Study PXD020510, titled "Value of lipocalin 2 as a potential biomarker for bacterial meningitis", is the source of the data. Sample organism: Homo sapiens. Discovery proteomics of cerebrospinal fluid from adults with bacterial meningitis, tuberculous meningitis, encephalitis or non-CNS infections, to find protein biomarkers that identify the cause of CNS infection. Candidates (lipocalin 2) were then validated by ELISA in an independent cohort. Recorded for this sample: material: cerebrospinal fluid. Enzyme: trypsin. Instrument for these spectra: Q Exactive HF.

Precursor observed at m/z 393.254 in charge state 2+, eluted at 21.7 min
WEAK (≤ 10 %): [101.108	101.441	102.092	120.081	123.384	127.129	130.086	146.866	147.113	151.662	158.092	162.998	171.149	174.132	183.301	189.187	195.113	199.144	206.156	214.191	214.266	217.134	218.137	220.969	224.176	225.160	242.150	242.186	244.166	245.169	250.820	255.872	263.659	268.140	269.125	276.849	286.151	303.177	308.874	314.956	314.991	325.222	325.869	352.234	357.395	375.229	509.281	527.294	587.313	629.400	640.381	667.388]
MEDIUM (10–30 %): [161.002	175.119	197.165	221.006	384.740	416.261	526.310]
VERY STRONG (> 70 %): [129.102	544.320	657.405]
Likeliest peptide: LKGAIQR
Conf.: 0.50
Competing matches: KLAGALGR [0.05]
More than one sequence is compatible with the scan.
Measured neutral mass: 784.493 Da
Peak assignments, assuming the first: y1 175.119, y2 303.177, y3 416.261, y5 544.320, b2 242.186, y1-NH3 158.092, y2-NH3 286.151, y5-NH3 527.294, b2-H2O 224.176, b2-NH3 225.160, b4-H2O 352.234, a2 214.191, precursor-NH3^2+ 384.740, GAI internal 242.150, Imm-K 101.108